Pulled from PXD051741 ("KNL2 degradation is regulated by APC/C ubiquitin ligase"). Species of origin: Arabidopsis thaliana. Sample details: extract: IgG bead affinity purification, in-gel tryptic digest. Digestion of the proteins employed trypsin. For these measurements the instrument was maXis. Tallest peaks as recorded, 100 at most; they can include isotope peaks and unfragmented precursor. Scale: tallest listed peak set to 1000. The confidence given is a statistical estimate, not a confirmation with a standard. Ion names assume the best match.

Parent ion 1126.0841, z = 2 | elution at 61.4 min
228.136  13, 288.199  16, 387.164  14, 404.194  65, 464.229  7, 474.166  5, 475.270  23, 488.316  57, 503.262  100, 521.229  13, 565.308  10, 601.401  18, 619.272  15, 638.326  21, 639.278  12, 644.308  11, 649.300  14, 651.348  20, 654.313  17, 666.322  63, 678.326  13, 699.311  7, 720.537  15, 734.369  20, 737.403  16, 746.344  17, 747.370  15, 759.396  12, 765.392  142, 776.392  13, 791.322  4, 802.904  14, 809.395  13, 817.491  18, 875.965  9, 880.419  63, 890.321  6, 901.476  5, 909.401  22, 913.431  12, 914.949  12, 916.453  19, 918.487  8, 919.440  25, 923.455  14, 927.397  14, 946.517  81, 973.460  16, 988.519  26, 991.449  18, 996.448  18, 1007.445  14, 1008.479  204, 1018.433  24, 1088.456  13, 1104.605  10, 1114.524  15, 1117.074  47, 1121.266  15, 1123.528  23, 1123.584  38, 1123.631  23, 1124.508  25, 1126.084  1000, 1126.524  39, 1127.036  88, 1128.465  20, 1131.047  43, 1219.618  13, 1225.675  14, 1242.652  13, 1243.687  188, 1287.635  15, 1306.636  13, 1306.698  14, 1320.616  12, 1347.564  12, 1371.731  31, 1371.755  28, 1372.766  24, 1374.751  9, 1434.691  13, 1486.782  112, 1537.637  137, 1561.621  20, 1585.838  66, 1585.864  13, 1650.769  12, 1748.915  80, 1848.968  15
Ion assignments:
288.199	y2
488.316	y4
601.401	y5
817.491	y7
946.517	y8
1243.687	y11
1371.755	y12
1486.782	y13
1585.838	y14
1748.915	y15
988.519	y17²⁺
404.194	b3
503.262	b4
666.322	b5
765.392	b6
880.419	b7
1008.479	b8
1434.691	b12
1650.769	b14
565.308	y10-NH3²⁺
1225.675	y11-H2O
387.164	b3-NH3
649.300	b5-NH3
747.370	b6-H2O
991.449	b8-NH3
1287.635	b11-H2O
638.326	a5
1117.074	parent-H2O²⁺
1126.084	parent²⁺
228.136	QV internal
1372.766	y12 isotope
ID: FQQVYVDQPTVEDTISILR
Certainty: 0.99
Runners-up: nothing close
Chemical formula: C101H159N25O33 | Calculated monoisotopic mass: 2250.1532 Da